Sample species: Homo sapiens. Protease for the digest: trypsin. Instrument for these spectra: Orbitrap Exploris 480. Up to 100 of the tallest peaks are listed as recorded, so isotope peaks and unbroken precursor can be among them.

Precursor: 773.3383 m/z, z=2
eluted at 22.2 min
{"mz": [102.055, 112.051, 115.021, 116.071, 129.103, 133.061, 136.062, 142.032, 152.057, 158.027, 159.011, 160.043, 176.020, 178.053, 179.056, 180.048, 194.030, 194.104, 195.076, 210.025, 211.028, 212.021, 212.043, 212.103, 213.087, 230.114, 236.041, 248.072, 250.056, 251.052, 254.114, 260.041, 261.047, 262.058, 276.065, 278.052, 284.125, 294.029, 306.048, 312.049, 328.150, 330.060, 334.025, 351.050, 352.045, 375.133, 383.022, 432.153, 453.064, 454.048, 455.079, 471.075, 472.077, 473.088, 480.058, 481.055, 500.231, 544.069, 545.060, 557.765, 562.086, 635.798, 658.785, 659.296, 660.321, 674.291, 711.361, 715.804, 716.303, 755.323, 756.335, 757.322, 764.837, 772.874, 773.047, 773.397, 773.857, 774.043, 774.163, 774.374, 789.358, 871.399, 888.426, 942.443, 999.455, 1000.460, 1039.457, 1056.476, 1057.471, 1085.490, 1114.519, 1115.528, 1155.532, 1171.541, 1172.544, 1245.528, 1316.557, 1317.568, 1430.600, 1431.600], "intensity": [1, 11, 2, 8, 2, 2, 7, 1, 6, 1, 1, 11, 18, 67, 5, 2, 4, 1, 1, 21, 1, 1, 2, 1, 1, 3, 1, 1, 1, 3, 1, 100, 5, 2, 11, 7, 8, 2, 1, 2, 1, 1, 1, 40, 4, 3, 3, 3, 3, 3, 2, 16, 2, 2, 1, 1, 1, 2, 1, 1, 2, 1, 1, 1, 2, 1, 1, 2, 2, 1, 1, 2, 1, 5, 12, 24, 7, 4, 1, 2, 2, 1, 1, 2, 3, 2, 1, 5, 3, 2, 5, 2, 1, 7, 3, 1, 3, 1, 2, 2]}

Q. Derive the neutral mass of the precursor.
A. From (m/z − 1.00728) × 2 we get 1544.662 Da.

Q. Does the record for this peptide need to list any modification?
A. Yes. Modification(s): carbamidomethylation on C2 and carbamidomethylation on C11.

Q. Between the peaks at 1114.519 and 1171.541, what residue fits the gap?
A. Peak-to-peak difference 57.022; matches glycine (G), residue mass 57.021.

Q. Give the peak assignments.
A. 102.055 imm(E); 116.071 y1+; 212.103 y2-H2O+; 213.087 y2-NH3+; 230.114 y2+; 248.072 a2+; 276.065 b2+; 284.125 y3-NH3+; 375.133 b3+; 432.153 b4+; 500.231 y9-H2O++; 557.765 y10++; 658.785 b12++; 660.321 y6+; 715.804 b13++; 716.303 b13++ 13C; 757.322 b7+; 789.358 y7+; 871.399 y8-NH3+; 888.426 y8+; 999.455 y9-H2O+; 1000.460 y9-H2O+ 13C; 1085.490 b10+; 1114.519 y10+; 1115.528 y10+ 13C; 1171.541 y11+; 1172.544 y11+ 13C; 1245.528 b11+; 1316.557 b12+; 1317.568 b12+ 13C; 1430.600 b13+; 1431.600 b13+ 13C

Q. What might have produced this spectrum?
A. DC(cam)VGPEVEKAC(cam)ANP
Conf.: confident, 99%
Alternatives: none

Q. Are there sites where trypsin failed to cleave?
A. Count: 1. Location: after K9.

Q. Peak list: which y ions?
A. y1, y2, y6, y7, y8, y10 and y11.